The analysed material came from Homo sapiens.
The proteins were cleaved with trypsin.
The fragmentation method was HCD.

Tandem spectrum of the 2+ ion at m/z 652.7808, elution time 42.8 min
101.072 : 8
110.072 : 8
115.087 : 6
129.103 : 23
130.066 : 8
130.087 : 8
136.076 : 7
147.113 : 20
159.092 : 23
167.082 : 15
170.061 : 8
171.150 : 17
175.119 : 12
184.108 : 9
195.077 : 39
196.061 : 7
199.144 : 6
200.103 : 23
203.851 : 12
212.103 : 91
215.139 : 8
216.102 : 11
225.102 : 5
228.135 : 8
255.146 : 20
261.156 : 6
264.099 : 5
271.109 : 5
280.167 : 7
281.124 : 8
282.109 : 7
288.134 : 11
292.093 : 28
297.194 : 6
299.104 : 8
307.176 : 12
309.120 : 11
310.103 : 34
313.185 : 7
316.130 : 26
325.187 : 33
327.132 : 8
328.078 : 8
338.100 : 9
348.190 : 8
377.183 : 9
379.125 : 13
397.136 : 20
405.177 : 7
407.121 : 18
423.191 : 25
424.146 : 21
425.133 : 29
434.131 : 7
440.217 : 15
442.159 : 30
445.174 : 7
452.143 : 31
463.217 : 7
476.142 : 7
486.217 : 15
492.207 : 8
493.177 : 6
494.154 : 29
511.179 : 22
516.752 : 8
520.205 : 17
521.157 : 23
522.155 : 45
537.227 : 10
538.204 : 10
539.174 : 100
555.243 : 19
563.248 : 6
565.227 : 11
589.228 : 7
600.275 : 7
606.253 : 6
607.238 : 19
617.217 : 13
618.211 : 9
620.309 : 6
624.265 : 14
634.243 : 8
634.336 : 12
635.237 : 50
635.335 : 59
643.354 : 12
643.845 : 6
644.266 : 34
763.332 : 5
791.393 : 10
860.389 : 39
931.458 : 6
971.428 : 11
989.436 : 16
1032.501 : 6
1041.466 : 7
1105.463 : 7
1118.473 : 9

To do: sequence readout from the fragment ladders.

In neutral form, the 2+ precursor at m/z 652.7808 has a mass of 1303.547 Da.

y series | from C-terminus | start H2O + H+ (19.018):
y1 147.113: +128.095 = K
y(n) 348.190: +201.077 = possibly N + S (order not shown)
y(n) 463.217: +115.027 = D
y(n) 600.275: +137.058 = H
y(n) 763.332: +163.057 = Y
y(n) 860.389: +97.057 = P
y(n) 989.436: +129.047 = E
y(n) 1118.473: +129.037 = E
From the last y ion to the intact peptide (MH+): 186.08 = W

Series: b; read from: N-terminus; start: a proton (1.007):
b2 316.130: +315.123 = possibly E + W (order not shown)
b3 445.174: +129.044 = E

The steps fix WEEPYHD{201.077}K, where a mass stands for residues that they leave open.

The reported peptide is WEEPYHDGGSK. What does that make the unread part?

GGS accounts for the 201.077 gap (calc. 201.075).
The whole peptide comes to 1303.547 Da, against 1303.547 measured.

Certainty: near certain
Fragment assignments: 110.072 H immonium; 129.103 y1-18; 130.087 y1-17; 136.076 Y immonium; 147.113 y1; 159.092 W immonium; 288.134 a2; 316.130 b2; 348.190 y4; 445.174 b3; 463.217 y5; 486.217 y9-18^2+; 600.275 y6; 644.266 p-17^2+; 763.332 y7; 860.389 y8; 971.428 y9-18; 989.436 y9; 1118.473 y10